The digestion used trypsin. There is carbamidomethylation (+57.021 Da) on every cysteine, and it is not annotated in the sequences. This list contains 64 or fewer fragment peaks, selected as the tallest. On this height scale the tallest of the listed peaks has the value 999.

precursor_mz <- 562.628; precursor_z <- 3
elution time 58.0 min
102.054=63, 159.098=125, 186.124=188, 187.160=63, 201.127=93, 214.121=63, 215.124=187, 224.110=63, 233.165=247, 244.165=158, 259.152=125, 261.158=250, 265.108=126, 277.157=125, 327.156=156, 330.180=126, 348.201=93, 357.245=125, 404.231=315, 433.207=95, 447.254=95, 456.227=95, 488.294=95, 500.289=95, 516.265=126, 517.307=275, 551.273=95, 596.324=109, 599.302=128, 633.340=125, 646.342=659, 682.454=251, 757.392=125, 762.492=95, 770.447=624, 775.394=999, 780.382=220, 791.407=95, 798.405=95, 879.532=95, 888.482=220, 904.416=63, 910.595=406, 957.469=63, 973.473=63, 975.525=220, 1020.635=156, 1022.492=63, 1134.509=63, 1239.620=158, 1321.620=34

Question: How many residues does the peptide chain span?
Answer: 14 residues.

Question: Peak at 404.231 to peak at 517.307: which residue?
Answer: Delta = 113.076; match: leucine or isoleucine (L/I) (residue mass 113.084).

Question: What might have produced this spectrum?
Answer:
1. IFSVTYSLEELQTR | near certain

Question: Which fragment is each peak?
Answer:
mz,ion
775.394,y6
646.342,y5
404.231,y3
517.307,y4
261.158,b2
233.165,a2
780.382,b7-H2O
888.482,y7
975.525,y8
1239.620,y10
330.180,b3-H2O
757.392,y6-H2O
447.254,b4
500.289,y4-NH3
798.405,b7
102.054,imm(E)

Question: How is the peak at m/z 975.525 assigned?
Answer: The signal at m/z 975.525 corresponds to y8, namely the last 8 residues (SLEELQTR), charge 1+.